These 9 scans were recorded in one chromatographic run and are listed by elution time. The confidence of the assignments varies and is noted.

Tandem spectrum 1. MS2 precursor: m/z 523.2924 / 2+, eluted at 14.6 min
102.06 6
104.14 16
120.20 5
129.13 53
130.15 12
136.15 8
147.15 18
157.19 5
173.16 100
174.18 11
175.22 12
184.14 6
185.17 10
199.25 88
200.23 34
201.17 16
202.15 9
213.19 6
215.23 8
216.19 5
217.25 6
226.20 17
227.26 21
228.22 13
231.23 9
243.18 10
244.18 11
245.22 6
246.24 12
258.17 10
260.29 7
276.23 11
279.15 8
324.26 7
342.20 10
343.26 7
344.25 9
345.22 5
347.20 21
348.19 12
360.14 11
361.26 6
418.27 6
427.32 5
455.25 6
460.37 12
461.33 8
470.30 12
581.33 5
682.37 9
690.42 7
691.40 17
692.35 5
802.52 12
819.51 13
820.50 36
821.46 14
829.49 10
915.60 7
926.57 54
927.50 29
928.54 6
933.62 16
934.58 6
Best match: unknown

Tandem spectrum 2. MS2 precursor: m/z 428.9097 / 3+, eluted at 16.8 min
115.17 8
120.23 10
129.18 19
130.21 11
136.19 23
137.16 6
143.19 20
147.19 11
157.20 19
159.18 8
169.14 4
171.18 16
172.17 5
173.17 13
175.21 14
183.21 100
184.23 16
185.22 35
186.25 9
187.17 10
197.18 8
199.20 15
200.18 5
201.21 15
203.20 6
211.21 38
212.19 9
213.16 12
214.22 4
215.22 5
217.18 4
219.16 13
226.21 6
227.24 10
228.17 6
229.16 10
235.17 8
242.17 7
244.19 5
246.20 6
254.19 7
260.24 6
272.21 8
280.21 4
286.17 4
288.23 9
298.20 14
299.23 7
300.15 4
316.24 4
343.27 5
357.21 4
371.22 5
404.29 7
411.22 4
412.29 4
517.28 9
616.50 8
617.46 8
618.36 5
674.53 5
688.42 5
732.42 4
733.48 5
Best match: VLPDKDTVEIR (45%)
Peak identities:
a2: 185.22
y1-H2O: 157.20
y1: 175.21
b2: 213.16
y2: 288.23
y6: 732.42

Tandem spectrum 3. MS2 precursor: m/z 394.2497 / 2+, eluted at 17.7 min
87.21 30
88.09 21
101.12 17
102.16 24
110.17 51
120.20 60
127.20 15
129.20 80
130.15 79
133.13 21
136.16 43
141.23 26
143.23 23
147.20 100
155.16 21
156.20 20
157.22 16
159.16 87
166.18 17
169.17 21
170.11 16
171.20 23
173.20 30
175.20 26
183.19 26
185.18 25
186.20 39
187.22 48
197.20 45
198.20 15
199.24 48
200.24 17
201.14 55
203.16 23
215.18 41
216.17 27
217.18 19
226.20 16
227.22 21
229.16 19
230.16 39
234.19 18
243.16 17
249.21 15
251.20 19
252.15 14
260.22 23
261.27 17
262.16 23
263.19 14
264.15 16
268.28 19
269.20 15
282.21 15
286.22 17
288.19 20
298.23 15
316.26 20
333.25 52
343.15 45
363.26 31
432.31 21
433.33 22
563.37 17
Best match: ELIATIK (25%)
Peak identities:
y1: 147.20
y1-H2O: 129.20
a2: 215.18
a1: 102.16
y2: 260.22
y4: 432.31
b2: 243.16

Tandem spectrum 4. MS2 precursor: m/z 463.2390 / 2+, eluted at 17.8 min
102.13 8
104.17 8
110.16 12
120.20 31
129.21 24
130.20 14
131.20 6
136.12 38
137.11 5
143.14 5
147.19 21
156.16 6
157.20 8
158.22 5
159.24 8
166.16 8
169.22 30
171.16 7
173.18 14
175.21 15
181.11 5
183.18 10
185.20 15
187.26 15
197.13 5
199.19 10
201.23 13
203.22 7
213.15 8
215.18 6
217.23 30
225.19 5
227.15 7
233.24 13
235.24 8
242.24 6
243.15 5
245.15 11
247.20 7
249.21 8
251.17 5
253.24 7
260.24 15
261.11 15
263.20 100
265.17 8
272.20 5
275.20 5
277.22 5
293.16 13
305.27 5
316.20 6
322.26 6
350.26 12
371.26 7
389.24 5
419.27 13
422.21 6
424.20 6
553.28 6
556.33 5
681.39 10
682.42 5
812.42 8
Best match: IMEYELK (85%)
Monoisotopic mass: 924.4627 Da
Intensity explained: 26%
Peak identities:
immonium Y: 136.12
a2: 217.23
y1-H2O: 129.21
y1: 147.19
y2: 260.24
b2: 245.15
y5: 681.39
y6: 812.42
immonium M: 104.17
y3-H2O: 371.26
b2-H2O: 227.15
y2-H2O: 242.24
y3: 389.24
y5 M+1: 682.42

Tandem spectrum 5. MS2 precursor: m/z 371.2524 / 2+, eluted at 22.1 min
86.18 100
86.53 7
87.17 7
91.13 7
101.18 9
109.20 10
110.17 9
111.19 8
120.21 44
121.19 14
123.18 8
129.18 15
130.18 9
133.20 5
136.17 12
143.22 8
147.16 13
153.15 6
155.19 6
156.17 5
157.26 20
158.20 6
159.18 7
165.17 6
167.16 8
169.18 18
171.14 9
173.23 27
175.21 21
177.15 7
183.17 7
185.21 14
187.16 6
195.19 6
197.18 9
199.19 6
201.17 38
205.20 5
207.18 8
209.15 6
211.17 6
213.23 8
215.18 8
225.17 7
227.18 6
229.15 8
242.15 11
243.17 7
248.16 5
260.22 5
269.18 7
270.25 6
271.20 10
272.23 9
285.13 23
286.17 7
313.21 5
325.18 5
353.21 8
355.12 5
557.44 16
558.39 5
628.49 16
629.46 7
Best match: IAGIVLR (80%)
Peak identities:
y1: 175.21
a2 or y1-H2O: 157.26
y6: 628.49
y5: 557.44
b2: 185.21
b3: 242.15
y2-NH3: 271.20
b2-H2O: 167.16
y6 M+1: 629.46
y5 M+1: 558.39

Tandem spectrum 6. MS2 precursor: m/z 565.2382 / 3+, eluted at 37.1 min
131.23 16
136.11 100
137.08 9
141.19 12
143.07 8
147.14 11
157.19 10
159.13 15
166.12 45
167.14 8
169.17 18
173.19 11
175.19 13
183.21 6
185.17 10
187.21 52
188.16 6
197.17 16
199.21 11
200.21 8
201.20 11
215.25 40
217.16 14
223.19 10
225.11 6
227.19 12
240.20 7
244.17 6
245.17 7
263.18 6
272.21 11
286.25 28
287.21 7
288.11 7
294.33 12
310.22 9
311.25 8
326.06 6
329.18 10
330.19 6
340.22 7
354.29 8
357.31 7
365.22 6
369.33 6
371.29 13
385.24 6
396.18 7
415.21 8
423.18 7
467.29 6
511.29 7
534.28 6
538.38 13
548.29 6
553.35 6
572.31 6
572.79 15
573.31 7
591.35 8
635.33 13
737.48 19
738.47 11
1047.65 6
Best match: no peptide assigned

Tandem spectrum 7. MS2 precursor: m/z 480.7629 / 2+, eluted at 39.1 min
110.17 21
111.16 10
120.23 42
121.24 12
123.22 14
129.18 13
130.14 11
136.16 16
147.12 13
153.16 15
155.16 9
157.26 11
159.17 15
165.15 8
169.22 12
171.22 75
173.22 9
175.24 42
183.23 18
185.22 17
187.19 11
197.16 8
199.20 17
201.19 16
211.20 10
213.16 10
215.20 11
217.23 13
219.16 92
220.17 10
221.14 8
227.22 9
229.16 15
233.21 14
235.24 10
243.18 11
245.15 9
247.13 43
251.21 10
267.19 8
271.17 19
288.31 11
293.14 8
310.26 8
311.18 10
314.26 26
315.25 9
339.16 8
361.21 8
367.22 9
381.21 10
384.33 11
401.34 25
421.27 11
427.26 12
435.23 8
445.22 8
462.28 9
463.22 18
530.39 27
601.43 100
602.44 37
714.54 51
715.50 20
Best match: DMIAELIR (98%)
Monoisotopic mass: 959.5110 Da
Intensity explained: 40%
Peak identities:
y5: 601.43
a2: 219.16
y6: 714.54
b2: 247.13
y1: 175.24
y5 M+1: 602.44
y4: 530.39
y3: 401.34
y6 M+1: 715.50
b2-H2O: 229.16
y3-NH3: 384.33
y2: 288.31

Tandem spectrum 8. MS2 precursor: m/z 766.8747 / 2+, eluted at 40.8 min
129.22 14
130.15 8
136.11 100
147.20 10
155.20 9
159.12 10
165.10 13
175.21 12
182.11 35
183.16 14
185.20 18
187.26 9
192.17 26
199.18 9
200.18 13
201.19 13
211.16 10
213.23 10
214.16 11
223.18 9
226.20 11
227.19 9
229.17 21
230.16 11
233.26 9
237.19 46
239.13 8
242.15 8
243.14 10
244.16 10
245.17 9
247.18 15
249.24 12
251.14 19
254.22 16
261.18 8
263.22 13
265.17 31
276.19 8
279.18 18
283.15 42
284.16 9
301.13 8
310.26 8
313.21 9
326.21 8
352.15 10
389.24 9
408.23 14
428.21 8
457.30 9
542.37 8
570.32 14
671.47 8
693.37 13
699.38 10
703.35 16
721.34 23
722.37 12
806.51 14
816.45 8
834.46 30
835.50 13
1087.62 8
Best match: not identified

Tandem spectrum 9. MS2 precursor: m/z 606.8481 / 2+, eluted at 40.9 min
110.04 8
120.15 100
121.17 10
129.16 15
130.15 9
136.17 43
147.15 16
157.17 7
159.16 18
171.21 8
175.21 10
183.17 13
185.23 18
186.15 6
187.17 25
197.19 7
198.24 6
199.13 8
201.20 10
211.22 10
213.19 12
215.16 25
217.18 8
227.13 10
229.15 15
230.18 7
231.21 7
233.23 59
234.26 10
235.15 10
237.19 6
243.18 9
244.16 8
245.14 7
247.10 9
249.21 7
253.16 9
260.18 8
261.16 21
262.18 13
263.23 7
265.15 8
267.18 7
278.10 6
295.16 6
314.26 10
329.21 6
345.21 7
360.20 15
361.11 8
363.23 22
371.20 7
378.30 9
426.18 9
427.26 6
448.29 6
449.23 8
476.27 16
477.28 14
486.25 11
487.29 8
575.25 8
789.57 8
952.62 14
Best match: FLYTLVITDK (99%)
Monoisotopic mass: 1211.6802 Da
Intensity explained: 30%
Peak identities:
a2: 233.23
immonium Y: 136.17
y3: 363.23
b2: 261.16
y4: 476.27
y1: 147.15
y1-H2O: 129.16
y8: 952.62
y2: 262.18
b2-H2O: 243.18
y7: 789.57
y5: 575.25
y3-H2O: 345.21

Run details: The sample analysed here came from Apis mellifera. Sample details: material: hemocytes; extract: cell-surface tryptic shaving peptides. The proteins were cleaved with trypsin. Data were collected with HCD fragmentation on Orbitrap Exploris 240. Fragment tolerance: 0.5 m/z.